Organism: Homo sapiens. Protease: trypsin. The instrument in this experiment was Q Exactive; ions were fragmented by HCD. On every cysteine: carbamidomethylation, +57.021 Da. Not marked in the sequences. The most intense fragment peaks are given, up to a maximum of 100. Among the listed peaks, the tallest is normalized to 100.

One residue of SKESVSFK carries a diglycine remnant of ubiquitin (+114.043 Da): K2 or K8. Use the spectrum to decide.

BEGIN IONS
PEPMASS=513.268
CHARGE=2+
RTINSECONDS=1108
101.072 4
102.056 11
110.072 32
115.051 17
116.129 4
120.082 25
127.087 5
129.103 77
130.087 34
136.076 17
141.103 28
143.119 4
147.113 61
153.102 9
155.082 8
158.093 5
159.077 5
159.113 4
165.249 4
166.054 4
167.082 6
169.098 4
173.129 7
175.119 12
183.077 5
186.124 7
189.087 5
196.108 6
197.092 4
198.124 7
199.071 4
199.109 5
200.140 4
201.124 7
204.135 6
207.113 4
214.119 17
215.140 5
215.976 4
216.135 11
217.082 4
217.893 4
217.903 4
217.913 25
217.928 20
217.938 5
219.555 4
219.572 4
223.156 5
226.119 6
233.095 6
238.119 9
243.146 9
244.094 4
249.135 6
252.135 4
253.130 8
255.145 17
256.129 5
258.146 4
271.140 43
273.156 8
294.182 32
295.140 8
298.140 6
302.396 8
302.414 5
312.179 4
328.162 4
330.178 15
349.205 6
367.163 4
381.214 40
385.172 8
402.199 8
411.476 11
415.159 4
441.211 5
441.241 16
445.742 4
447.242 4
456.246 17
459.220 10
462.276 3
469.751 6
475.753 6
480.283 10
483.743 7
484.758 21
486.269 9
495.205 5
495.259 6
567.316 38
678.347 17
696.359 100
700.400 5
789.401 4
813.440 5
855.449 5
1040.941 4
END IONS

The modification is assigned to K2: SK(gg)ESVSFK. Localization to K2 is in line with y1 at 147.113, y3 at 381.214 and y6 at 696.359; localization to K8 is not.

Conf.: very high
Identified fragments: immonium E 102.06 | immonium F 120.08 | y1-H2O 129.10 | y1-NH3 130.09 | y1 147.11 | y2 294.18 | b2 330.18 | y3 381.21 | b3-H2O 441.21 | b3 459.22 | y4-H2O 462.28 | y7²⁺ 469.75 | y4 480.28 | y5 567.32 | y6-H2O 678.35 | y6 696.36